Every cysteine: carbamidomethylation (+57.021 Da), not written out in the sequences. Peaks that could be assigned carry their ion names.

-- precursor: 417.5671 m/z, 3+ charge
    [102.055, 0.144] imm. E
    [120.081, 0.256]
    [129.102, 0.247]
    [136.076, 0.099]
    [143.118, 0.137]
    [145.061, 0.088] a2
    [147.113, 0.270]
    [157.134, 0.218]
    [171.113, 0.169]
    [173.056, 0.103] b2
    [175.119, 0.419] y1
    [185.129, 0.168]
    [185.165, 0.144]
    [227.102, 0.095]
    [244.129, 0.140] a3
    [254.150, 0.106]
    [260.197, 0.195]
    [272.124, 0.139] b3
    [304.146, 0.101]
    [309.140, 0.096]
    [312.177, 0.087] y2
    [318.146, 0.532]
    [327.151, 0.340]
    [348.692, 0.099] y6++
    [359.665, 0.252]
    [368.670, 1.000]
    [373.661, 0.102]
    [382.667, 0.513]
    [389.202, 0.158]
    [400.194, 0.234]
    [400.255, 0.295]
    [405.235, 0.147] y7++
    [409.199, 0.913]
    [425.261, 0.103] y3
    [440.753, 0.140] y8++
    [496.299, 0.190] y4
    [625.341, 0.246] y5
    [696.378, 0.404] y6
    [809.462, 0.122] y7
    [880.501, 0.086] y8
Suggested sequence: N(+0.98)GVVALAEALHR, 98%
Mods: deamidation on N1
Error: +1.3 ppm
Cleavages seen: 10 of 11
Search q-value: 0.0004
Order not fixed by the main ion series: N1-G2

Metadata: Conditions of this sample: organism: Synechococcus; treatment: cyanophage infection. Digestion of the proteins employed trypsin. Fragment spectra were generated by HCD and measured on Q Exactive.